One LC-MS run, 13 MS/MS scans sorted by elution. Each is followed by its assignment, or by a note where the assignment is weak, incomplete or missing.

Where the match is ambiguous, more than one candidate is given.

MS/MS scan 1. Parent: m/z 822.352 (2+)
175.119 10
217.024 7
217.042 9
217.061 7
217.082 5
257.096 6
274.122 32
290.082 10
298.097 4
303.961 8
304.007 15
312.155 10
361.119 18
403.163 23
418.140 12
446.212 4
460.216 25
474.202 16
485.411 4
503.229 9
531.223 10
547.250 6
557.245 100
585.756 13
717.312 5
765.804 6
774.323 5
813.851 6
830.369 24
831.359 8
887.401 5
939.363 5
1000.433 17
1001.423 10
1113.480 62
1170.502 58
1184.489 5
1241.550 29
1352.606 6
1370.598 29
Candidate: IC(cam)EAGP(ox)P(ox)GP(ox)P(ox)GSP(ox)GDR
P(correct): 0.75
Runners-up: none of these, 0.25
Measured neutral mass: 1642.689 Da
Peak assignments:
y1	175.119
b2	274.122
internal-C(cam)E	290.082
internal-C(cam)EA	361.119
b3	403.163
internal-C(cam)EAG	418.140
y4	460.216
b4	474.202
a5	503.229
b5	531.223
y5	547.250
y11^2+	557.245
y12^2+	585.756
y7	717.312
y15^2+	765.804
y8	830.369
y10	1000.433
y11	1113.480
y12	1170.502
b12	1184.489
y13	1241.550

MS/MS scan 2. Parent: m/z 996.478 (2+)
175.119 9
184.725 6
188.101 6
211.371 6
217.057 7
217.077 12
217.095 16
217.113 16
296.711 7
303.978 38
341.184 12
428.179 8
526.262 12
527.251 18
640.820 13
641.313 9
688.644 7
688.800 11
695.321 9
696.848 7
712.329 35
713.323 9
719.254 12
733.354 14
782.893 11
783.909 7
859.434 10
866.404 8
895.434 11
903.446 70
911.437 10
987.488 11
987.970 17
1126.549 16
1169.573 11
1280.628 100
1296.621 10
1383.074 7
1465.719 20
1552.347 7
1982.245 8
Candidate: GEP(ox)GAVGQPGPP(ox)GPSGEEGKR
P(correct): 0.35
Runners-up: none of these, 0.65
Measured neutral mass: 1990.941 Da
Peak assignments:
y1	175.119
internal-P(ox)GAV	341.184
b5	428.179
internal-P(ox)GAVGQ	526.262
b6	527.251
y13^2+	640.820
b8	712.329
y15^2+	733.354
y16^2+	782.893
y8	859.434
b10	866.404
y19^2+	903.446
parent-H2O^2+	987.488
parent-NH3^2+	987.970
y11	1126.549
y13	1280.628
y15	1465.719

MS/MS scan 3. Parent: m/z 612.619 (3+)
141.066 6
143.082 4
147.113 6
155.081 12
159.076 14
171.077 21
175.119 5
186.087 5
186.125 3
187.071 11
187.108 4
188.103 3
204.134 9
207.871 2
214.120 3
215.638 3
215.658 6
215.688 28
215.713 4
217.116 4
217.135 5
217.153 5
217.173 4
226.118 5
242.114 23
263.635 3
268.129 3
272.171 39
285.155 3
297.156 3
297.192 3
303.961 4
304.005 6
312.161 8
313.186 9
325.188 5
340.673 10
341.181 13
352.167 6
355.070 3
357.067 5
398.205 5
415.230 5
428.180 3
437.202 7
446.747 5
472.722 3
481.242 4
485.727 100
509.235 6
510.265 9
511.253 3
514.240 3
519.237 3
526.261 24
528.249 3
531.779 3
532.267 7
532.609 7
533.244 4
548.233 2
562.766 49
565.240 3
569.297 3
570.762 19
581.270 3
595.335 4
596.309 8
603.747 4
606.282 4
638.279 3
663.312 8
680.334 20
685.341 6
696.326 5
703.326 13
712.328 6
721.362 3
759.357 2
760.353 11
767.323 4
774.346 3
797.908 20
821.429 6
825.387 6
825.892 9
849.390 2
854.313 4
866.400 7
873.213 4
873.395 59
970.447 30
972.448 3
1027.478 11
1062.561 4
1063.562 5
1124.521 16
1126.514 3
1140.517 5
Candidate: GEP(ox)GAVGQPGPP(ox)GPSGEEGK
P(correct): 0.70
Runners-up: none of these, 0.30
Measured neutral mass: 1834.835 Da
Peak assignments:
internal-P(ox)G-CO	143.082
y1	147.113
internal-PG	155.081
a2	159.076
internal-P(ox)G	171.077
internal-GQ	186.087
y2-H2O	186.125
b2	187.071
y2-NH3	187.108
y2	204.134
internal-QP	226.118
internal-P(ox)GA	242.114
internal-GPP(ox)	268.129
internal-VGQ	285.155
internal-P(ox)GAV	341.181
y7^2+	352.167
internal-P(ox)GAVG	398.205
b5	428.180
y9^2+	437.202
y10^2+	485.727
b6-H2O	509.235
y11^2+	514.240
y5	519.237
internal-P(ox)GAVGQ	526.261
y12^2+	562.766
y15-NH3^2+	696.326
y7	703.326
b8	712.328
y8	760.353
y18^2+	825.387
y18^2+ isotope	825.892
b10	866.400
y9	873.395
y10	970.447
y11	1027.478
y12	1124.521

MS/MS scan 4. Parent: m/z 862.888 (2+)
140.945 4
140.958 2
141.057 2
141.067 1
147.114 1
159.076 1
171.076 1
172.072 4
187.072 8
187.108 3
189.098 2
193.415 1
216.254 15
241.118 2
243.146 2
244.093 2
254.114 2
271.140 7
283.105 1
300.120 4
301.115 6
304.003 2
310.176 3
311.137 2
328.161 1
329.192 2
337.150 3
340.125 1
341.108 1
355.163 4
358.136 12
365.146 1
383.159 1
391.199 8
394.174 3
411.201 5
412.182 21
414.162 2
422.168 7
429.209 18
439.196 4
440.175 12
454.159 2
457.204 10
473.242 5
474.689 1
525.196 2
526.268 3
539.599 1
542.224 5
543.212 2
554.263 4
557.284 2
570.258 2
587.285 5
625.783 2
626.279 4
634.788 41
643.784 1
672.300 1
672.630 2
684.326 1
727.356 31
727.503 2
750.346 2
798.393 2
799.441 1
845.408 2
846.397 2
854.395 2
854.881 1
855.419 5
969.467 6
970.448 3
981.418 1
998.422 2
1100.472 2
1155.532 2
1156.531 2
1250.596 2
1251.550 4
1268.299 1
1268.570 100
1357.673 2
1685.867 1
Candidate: GENGVP(ox)GENGAP(ox)GPMGPR
P(correct): 0.70
Runners-up: none of these, 0.30
Measured neutral mass: 1723.761 Da
Peak assignments:
a2	159.076
internal-P(ox)G	171.076
internal-NG	172.072
b2	187.072
internal-EN	244.093
internal-NGV	271.140
b3-H2O	283.105
internal-P(ox)GE	300.120
b3	301.115
y3	329.192
b4-H2O	340.125
b4-NH3	341.108
b4	358.136
internal-P(ox)GEN	414.162
a5	429.209
b5-H2O	439.196
b5-NH3	440.175
b5	457.204
internal-P(ox)GENGA	542.224
y5	557.284
b6	570.258
y13-H2O^2+	625.783
y13-NH3^2+	626.279
y13^2+	634.788
y14^2+	684.326
y7	727.356
y8	798.393
y9	855.419
y10	969.467
b11	998.422
y12	1155.532
y12 isotope	1156.531
y13-NH3	1251.550
y13	1268.570

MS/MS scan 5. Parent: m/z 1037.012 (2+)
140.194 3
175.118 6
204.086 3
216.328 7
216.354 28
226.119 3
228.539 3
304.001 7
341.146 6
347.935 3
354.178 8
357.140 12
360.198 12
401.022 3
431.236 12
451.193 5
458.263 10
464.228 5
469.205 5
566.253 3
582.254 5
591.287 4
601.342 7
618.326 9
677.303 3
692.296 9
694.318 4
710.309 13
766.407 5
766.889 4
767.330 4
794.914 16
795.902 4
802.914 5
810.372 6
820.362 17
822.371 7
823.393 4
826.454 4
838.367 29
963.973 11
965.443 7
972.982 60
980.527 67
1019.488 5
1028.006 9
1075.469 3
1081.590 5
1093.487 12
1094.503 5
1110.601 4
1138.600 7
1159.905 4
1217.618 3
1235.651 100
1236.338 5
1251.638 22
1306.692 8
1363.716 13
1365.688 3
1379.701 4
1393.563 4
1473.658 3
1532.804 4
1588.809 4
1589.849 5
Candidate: GAPGADGP(ox)AGAPGTPGPQGIAGQR
P(correct): 0.60
Runners-up: none of these, 0.40
Measured neutral mass: 2072.009 Da
Peak assignments:
y1	175.118
b3	226.119
internal-PGAD	341.146
b5	354.178
internal-ADGP(ox)	357.140
y3	360.198
y4	431.236
b6-H2O	451.193
b6	469.205
y6	601.342
y13^2+	618.326
b9-H2O	692.296
b9	710.309
b10	767.330
y18^2+	802.914
a11	810.372
b11-H2O	820.362
y8	826.454
b11	838.367
y22-H2O^2+	963.973
y22^2+	972.982
y10	980.527
parent-H2O^2+	1028.006
b14-H2O	1075.469
y11	1081.590
b14	1093.487
y12	1138.600
y13-H2O	1217.618
y13	1235.651
y14	1306.692
y15	1363.716

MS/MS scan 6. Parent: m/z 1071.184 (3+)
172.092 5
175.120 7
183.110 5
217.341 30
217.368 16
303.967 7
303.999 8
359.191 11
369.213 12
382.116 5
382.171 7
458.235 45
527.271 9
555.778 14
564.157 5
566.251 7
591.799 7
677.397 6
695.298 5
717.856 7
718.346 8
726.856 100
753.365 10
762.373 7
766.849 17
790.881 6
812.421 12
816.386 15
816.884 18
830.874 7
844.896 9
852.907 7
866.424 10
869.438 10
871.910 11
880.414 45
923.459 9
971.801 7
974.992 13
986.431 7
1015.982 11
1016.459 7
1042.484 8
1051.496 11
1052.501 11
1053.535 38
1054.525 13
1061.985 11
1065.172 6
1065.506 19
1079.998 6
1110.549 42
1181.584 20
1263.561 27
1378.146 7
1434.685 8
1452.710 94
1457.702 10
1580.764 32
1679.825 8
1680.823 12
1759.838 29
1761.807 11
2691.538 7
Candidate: GPSGPP(ox)GPDGNKGEP(ox)GVVGAP(ox)GTAGPSGPSGLPGER
P(correct): 0.35
Runners-up: none of these, 0.65
Measured neutral mass: 3210.530 Da
Peak assignments:
y3-H2O^2+	172.092
y1	175.120
internal-P(ox)GVV	369.213
y4	458.235
y11^2+	527.271
y12^2+	555.778
b7	566.251
y16-H2O^2+	717.856
y16-NH3^2+	718.346
y16^2+	726.856
y17-H2O^2+	753.365
y17^2+	762.373
b17^2+	766.849
y18^2+	790.881
y8	812.421
b18^2+	816.386
b18^2+ isotope	816.884
b19^2+	844.896
y9	869.438
b20-NH3^2+	871.910
b20^2+	880.414
y22^2+	974.992
b23^2+	1015.982
b24-H2O^2+	1042.484
b24^2+	1051.496
y11	1053.535
parent-H2O^3+	1065.172
parent-NH3^3+	1065.506
b25^2+	1079.998
y12	1110.549
y13	1181.584
b14	1263.561
y16-H2O	1434.685
y16	1452.710
y18	1580.764
y19	1679.825
y19 isotope	1680.823
b20	1759.838

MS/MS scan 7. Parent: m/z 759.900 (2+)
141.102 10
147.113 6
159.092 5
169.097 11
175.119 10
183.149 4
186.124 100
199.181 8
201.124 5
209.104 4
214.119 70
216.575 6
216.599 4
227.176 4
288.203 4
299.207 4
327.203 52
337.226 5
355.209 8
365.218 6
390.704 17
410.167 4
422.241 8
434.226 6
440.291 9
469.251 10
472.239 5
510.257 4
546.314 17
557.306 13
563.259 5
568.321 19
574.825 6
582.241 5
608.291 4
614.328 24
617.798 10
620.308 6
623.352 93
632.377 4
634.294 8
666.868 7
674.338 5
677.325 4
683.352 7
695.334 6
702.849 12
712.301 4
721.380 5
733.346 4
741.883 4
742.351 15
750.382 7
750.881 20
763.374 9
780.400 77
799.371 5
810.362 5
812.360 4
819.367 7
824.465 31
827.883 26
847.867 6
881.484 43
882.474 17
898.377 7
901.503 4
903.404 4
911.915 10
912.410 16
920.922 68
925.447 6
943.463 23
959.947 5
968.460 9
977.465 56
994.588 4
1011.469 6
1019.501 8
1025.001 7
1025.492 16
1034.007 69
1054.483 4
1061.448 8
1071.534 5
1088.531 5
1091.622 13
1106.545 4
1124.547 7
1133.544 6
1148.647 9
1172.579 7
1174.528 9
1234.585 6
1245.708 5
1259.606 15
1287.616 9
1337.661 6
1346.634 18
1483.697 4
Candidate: EGSPGPLGPIGP(ox)P(ox)GVR
P(correct): 0.70
Runners-up: none of these, 0.30
Measured neutral mass: 1517.785 Da
Peak assignments:
y1	175.119
internal-PGPL	365.218
b5-H2O	410.167
internal-PGPLG	422.241
y11^2+	546.314
y5	557.306
y12^2+	574.825
y6	614.328
b7-H2O	620.308
y13^2+	623.352
y14^2+	666.868
b8-H2O	677.325
b8	695.334
y8	824.465
y9	881.484
y11	1091.622
y12	1148.647
y13	1245.708

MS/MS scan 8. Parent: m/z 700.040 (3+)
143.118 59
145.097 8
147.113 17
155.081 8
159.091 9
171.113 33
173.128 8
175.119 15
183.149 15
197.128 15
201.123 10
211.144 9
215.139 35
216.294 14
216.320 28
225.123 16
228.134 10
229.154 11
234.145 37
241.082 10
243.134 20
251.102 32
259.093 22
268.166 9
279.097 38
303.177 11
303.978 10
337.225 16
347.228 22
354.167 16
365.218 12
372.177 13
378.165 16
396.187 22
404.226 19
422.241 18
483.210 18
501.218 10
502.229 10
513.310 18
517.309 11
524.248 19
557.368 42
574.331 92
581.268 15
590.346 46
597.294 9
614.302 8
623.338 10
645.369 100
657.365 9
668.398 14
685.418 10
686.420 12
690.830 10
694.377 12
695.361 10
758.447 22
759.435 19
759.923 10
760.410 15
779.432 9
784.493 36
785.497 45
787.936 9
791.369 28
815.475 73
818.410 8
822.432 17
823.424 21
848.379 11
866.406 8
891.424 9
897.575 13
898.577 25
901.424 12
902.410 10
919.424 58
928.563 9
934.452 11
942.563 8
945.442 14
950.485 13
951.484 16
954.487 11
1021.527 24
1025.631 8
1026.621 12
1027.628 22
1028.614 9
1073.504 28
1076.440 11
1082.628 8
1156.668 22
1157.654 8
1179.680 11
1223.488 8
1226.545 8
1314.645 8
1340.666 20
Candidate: GAP(ox)GPQGPP(ox)GAPGPLGIAGLTGAR
P(correct): 0.65
Runners-up: none of these, 0.35
Measured neutral mass: 2097.098 Da
Peak assignments:
y1	175.119
internal-GPL	268.166
y3	303.177
internal-PGPL	365.218
b5	396.187
y4	404.226
internal-PGPLG	422.241
y11^2+	513.310
y5	517.309
b6	524.248
y6	574.331
b7	581.268
y13^2+	590.346
y7	645.369
parent-NH3^3+	694.377
y8	758.447
y17^2+	759.435
y18-NH3^2+	779.432
y18^2+	787.936
b9	791.369
y9	815.475
b10	848.379
b11-H2O	901.424
b11-NH3	902.410
b11	919.424
y10	928.563
b13	1073.504
y12	1082.628
y13	1179.680
b16	1340.666

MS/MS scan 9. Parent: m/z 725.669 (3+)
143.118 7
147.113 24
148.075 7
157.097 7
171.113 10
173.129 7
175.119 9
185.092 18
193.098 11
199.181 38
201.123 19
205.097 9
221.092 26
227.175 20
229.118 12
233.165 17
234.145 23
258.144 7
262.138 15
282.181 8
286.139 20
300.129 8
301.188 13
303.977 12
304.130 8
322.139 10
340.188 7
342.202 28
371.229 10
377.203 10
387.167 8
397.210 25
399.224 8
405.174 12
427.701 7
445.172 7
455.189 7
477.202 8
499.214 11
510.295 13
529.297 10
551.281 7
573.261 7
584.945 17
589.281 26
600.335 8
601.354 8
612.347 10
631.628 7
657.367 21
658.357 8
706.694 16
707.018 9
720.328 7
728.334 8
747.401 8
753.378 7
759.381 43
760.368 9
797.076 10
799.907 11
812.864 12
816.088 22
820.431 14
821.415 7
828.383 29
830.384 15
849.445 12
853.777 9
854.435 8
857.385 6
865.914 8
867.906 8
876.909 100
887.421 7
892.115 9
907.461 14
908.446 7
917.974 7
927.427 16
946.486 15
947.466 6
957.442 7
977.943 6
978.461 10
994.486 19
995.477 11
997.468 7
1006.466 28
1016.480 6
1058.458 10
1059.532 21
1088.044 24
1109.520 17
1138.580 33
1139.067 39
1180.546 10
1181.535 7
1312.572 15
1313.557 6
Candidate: YGTTPPQLDADSSYFLYSK and a sodium ion in place of a proton (+21.982 Da), position not fixed by the fragments
P(correct): 0.90
Measured neutral mass: 2173.985 Da
Peak assignments:
y1	147.113
a2	193.098
b2	221.092
y2	234.145
b3-H2O	304.130
b3	322.139
y3	397.210
b4-H2O	405.174
y4	510.295
internal-PPQLD(na)	573.261
y5	657.367
b7-NH3	728.334
y6	820.431
y14^2+	828.383
y15-H2O^2+	867.906
y15^2+	876.909
y7	907.461
y16^2+	927.427
y17^2+	977.943
y8	994.486
y18-H2O^2+	997.468
y18^2+	1006.466
y9	1109.520
y10	1180.546

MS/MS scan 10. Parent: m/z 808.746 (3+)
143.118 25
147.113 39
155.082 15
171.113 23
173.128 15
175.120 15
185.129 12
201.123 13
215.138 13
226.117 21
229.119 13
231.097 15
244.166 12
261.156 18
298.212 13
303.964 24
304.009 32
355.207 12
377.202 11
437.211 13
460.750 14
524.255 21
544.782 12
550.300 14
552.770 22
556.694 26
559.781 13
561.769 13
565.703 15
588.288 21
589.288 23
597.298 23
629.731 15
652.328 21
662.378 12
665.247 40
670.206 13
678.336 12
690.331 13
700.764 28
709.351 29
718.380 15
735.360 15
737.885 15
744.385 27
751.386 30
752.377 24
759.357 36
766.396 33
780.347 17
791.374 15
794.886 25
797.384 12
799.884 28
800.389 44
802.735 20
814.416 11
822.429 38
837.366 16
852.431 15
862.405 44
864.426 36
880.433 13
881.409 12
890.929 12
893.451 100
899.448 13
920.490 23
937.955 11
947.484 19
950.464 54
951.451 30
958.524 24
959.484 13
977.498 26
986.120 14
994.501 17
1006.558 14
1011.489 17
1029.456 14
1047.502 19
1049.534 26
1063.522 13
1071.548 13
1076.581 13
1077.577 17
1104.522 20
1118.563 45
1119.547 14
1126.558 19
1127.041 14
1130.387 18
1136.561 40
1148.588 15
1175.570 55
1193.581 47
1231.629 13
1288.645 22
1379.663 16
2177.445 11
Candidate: AVEHLDD(cam)LPGALSELSDLHAHK
P(correct): 0.50
Runners-up: AVEHLD(cam)DLPGALSELSDLHAHK, 0.20; none of these, 0.30
These differ only in where the modification sits.
Measured neutral mass: 2423.216 Da
Peak assignments under the best match:
a2	143.118
y1	147.113
b2	171.113
internal-PGA	226.117
y3	355.207
b4	437.211
y8^2+	460.750
b9^2+	524.255
b5	550.300
b10^2+	552.770
y10-H2O^2+	559.781
b11^2+	588.288
y12-NH3^2+	652.328
y14^2+	737.885
b15-H2O^2+	800.389
parent-H2O^3+	802.735
b7	837.366
y16^2+	880.433
y8	920.490
y17^2+	937.955
b8	950.464
y18^2+	994.501
b9	1047.502
y9	1049.534
b10	1104.522
y10-H2O	1118.563
y10-NH3	1119.547
y10	1136.561
b11	1175.570
y11-H2O	1231.629
b12	1288.645

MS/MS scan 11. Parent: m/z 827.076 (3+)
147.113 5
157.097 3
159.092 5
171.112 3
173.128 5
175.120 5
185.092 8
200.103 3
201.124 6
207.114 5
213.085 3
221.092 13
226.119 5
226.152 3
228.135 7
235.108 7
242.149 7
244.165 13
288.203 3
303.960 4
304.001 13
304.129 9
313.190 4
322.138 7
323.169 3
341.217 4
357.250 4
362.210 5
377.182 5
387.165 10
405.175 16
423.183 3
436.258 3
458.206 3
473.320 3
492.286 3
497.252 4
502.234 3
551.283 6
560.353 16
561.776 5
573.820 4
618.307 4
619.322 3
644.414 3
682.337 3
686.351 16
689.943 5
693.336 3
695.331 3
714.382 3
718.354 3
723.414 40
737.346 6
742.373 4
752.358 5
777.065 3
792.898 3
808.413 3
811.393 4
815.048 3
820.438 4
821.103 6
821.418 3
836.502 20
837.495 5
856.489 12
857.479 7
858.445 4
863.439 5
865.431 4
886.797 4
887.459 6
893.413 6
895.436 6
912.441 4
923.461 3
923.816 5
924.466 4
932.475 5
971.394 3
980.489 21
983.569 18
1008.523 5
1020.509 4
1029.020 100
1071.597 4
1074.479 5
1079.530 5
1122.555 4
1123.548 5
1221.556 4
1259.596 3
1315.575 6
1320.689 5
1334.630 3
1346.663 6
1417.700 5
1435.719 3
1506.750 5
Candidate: YGTTPPQLDADSSYFLYSK(cam)LR
P(correct): 0.90
Modified residues: carbamidomethylation on K19
Bond coverage: 16 of 20
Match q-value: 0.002
Measured neutral mass: 2478.206 Da
Peak assignments:
y1	175.120
b2	221.092
internal-PQ	226.119
internal-QL	242.149
y2	288.203
b3-H2O	304.129
b3	322.138
internal-PPQ	323.169
y5^2+	362.210
b4-H2O	405.175
b4	423.183
internal-PPQL	436.258
y3	473.320
y7^2+	492.286
b5-H2O	502.234
internal-PPQLD	551.283
y4	560.353
y8^2+	573.820
y11^2+	718.354
y5	723.414
y13^2+	811.393
y6	836.502
b8	858.445
y15-NH3^2+	923.461
y16^2+	980.489
y7	983.569
y17-NH3^2+	1020.509
y17^2+	1029.020
y18^2+	1079.530
b13-H2O	1315.575
y10	1320.689
y11-H2O	1417.700
y11	1435.719
y12	1506.750

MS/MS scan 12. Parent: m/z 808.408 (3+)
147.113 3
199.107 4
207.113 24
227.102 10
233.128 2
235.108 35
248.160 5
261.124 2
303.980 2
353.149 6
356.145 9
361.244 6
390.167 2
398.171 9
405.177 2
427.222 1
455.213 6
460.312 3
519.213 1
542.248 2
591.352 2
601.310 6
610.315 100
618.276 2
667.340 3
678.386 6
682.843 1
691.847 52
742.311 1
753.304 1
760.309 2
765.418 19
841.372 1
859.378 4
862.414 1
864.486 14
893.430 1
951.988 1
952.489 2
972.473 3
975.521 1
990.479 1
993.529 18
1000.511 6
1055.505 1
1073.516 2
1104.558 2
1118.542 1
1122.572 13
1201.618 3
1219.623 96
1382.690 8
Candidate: PEHLQGGRSPSM(ox)HEVSYLVAGR
P(correct): 0.85
Runners-up: none of these, 0.15
Modified residues: oxidation on M12
Bond coverage: 5 of 21
Measured neutral mass: 2422.202 Da
Peak assignments:
a2	199.107
b2	227.102
y6	678.386
y7	765.418
y8	864.486
y9-H2O	975.521
y9	993.529

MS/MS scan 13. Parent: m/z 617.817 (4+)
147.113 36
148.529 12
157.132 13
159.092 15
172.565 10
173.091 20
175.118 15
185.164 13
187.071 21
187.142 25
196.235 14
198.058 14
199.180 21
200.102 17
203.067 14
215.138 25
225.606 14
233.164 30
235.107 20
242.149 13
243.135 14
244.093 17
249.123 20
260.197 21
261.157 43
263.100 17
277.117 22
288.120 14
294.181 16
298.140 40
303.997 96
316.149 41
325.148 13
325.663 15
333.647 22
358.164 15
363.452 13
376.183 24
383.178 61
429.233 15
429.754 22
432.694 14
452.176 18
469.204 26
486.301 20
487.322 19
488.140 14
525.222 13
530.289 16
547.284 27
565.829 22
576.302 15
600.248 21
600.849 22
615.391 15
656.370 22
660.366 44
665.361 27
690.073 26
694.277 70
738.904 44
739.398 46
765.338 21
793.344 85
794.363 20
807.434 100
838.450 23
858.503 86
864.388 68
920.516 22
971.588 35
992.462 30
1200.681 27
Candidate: DSGRDYVAQFEASALGK(cm)QLNLK
P(correct): 0.70
Runners-up: none of these, 0.30
Measured neutral mass: 2467.239 Da
Peak assignments:
y1	147.113
b2	203.067
internal-ALG	242.149
y2	260.197
internal-EAS	288.120
y7^2+	429.754
b8^2+	432.694
y8^2+	486.301
y4	487.322
y11^2+	600.849
y5	615.391
y12-H2O^2+	656.370
y12^2+	665.361
b6	694.277
y13^2+	738.904
b7	793.344
y15^2+	838.450
y7	858.503
b8	864.388
y8	971.588
y11	1200.681

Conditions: This one is from Bos taurus. Holstein bull calves were fed a high or moderate plane of nutrition for the first 12 weeks of life. Testes parenchyma proteomes were compared to see how early life nutrition affects testicular development. The sample: material: testes parenchyma. Digested with trypsin. Mass spectrometer Q Exactive, fragmentation HCD.